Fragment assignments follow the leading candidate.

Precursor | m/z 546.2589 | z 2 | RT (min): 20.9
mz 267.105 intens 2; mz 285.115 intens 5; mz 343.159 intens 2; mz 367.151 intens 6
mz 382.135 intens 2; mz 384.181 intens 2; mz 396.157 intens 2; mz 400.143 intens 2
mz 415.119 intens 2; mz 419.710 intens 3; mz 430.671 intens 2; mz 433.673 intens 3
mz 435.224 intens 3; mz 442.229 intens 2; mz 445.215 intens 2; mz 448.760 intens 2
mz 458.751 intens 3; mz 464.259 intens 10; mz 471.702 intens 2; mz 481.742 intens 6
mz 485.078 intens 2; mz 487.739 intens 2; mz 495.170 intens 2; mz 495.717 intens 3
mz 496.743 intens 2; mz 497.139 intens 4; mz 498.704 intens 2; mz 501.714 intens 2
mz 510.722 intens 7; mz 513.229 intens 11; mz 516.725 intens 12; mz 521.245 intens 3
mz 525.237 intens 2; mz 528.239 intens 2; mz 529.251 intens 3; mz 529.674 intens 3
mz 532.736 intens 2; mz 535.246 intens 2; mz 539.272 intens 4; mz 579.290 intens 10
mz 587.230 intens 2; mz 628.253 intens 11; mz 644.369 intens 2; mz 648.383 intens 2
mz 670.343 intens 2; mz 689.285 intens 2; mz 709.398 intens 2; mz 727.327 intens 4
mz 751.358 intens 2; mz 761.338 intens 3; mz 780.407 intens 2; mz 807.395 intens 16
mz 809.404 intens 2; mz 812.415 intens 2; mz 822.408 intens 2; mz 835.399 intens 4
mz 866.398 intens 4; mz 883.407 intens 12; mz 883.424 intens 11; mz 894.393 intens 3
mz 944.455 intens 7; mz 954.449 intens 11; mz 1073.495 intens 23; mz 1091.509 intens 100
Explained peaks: y2+ at 285.115, y3+ at 400.143, y4+ at 513.229, y5+ at 628.253, y6+ at 727.327, y8+ at 883.407, y9+ at 954.449, b5+ at 464.259, b6+ at 579.290, b8+ at 807.395, b9+ at 944.455, y2-H2O+ at 267.105, y3-H2O+ at 382.135, precursor+ at 1091.509
Putative IDs:
1. HAGVVDLDHE - very high
Precursor error: -1.0 ppm
Explained intensity: 54%
Bonds covered: 8 of 9
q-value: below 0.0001
Protein match: 2'-deoxycytidine 5'-triphosphate deaminase (CCNA_02320, A0A0H3C8S3)
Location: 196-205
Species: Caulobacter vibrioides
Measured neutral mass: 1090.503 Da

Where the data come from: The biological material was derived from Caulobacter vibrioides NA1000. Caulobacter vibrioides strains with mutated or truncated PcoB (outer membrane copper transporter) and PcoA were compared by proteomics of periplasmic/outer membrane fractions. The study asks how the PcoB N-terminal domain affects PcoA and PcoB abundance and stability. Digestion: trypsin. Recorded on timsTOF Pro.